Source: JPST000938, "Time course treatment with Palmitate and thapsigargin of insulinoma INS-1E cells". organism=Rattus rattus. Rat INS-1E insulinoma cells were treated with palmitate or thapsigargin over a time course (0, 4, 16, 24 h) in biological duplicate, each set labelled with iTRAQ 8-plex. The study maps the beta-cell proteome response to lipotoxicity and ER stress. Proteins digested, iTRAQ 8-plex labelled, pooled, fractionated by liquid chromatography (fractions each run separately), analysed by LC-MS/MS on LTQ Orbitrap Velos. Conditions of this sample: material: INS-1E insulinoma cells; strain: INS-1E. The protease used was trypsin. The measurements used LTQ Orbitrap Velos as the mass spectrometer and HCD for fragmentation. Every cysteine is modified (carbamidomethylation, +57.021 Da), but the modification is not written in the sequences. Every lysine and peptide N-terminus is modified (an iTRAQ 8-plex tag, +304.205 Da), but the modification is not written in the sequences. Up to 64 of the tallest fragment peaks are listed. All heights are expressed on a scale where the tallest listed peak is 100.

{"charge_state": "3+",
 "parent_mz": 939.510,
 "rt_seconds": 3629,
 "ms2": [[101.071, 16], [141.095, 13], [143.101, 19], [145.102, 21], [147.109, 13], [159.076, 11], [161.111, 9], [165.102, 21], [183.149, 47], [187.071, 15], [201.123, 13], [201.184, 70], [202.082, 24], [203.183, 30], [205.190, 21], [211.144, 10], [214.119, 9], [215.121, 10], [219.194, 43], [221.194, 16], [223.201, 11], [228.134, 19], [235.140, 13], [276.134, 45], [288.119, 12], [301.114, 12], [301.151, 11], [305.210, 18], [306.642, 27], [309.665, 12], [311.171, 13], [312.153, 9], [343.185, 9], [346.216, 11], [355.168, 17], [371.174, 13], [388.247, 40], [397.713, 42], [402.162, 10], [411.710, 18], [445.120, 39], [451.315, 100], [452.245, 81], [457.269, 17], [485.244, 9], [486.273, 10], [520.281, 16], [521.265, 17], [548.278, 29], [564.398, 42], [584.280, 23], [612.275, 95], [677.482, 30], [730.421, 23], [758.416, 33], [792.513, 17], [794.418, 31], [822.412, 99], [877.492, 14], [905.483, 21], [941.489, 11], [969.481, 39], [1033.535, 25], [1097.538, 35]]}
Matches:
1. M(ox)CPIFQISNVTGENLDLLK (prob. 0.99)
Modified residues: oxidation on M1 | Formula: C110[13C]14H206N30[15N]2O37S2 | Calculated monoisotopic mass: 2815.5073 Da | Explained intensity: 52% | Backbone bonds with an ion: 9 of 18 | Observed mass: 2815.508 Da
Identified fragments:
ion	m/z
Q immonium	101.07
int. TGE	288.12
int. GEN	301.11
int. SNV	301.15
cleaved tag	305.21
int. CPI	371.17
y4-NH3^2	388.25
int. TGEN	402.16
y1	451.32
b1	452.25
int. PIFQ	486.27
b2-CH4SO	548.28
y2	564.40
a2	584.28
b2	612.28
y3	677.48
b4-CH4SO	758.42
y4	792.51
a4	794.42
b4	822.41
b5-CH4SO	905.48
a5	941.49
b5	969.48
b6-CH4SO	1033.54
b6	1097.54